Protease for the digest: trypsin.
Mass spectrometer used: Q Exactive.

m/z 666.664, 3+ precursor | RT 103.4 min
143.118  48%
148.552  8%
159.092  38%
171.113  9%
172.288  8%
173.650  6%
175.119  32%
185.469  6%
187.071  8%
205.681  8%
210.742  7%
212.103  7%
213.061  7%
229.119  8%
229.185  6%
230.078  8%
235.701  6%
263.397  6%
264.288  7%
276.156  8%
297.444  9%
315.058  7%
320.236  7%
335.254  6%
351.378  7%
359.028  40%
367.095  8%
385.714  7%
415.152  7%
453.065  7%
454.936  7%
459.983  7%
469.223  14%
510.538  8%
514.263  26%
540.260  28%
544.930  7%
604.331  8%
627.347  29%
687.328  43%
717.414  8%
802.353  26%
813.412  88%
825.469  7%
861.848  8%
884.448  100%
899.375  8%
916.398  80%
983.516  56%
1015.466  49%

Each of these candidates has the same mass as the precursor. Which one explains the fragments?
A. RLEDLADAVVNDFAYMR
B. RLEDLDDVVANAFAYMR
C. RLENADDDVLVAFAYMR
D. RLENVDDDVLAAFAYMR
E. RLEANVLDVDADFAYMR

Candidate A. Totals of matched b and y ions: 12 for A, 6 for B, 4 for C, 4 for D and 5 for E.

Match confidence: 0.99
Marked peaks: int(AV-CO) = 143.12, int(AV) = 171.11, y1 = 175.12, int(AD) = 187.07, int(DL) = 229.12, int(ND) = 230.08, y3 = 469.22, b4 = 514.26, y4 = 540.26, b5 = 627.35, y5 = 687.33, y6 = 802.35, b7 = 813.41, b8 = 884.45, y7-NH3 = 899.38, y7 = 916.40, b9 = 983.52, y8 = 1015.47